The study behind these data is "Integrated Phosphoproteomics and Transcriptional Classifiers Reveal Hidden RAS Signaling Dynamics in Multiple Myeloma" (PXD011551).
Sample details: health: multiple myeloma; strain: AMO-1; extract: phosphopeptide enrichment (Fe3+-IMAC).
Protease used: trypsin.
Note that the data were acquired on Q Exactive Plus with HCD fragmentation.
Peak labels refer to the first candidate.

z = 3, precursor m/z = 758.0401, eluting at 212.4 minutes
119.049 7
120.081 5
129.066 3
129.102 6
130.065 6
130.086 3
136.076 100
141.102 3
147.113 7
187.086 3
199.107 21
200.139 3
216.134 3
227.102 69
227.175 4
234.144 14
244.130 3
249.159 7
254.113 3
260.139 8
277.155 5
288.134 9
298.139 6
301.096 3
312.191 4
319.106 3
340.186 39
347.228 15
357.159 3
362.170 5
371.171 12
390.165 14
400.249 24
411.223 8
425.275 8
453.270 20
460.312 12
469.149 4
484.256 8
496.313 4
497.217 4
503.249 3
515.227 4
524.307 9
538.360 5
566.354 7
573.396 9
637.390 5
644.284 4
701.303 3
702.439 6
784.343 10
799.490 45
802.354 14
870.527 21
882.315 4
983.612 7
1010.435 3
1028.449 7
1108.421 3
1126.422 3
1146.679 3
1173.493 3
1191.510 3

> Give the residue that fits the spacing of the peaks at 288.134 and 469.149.
The match is threonine (T) with phosphorylation: gap 181.015, residue mass 181.014.

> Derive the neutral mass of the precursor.
Take the m/z, subtract 1.00728, multiply what remains by 3, and you get 2271.098 Da.

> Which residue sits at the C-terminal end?
Residue: lysine (K).

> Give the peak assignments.
  147.113 y1 +K
  234.144 y2 +S
  347.228 y3 +L
  460.312 y4 +I
  573.396 y5 +I
  702.439 y6 +E
  799.490 y7 +P
  400.249 y7++
  870.527 y8 +A
  983.612 y9 +L
  1146.679 y10 +Y
  288.134 b2 +TW
  469.149 b3 +T[Phospho]
  1126.422 b9
  129.102 y1-H2O
  130.086 y1-NH3
  216.134 y2-H2O
  371.171 b3-H3PO4
  484.256 b4-H3PO4
  644.284 b5-H3PO4
  701.303 b6-H3PO4
  802.354 b7-H3PO4
  882.315 b7-H2O
  1028.449 b9-H3PO4
  1108.421 b9-H2O
  1191.510 b10-H3PO4
  260.139 a2
  199.107 TP internal
  227.102 PE internal
  227.175 II internal
  249.159 YL-CO internal
  277.155 YL internal
  298.139 APE internal
  301.096 C[Carbamidomethyl]GT-H2O internal
  319.106 C[Carbamidomethyl]GT internal
  340.186 PEI internal
  390.165 PEY internal
  411.223 LAPE internal
  453.270 PEII internal
  503.249 PEYL internal
  566.354 PEIIL internal
  136.076 immonium Y

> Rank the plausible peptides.
1. TWT[Phospho]LC[Carbamidomethyl]GTPEYLAPEIILSK | 90%
2. T[Phospho]WTLC[Carbamidomethyl]GTPEYLAPEIILSK | 5%
3. TWTLC[Carbamidomethyl]GT[Phospho]PEYLAPEIILSK | 5%
These differ only in where the modification sits.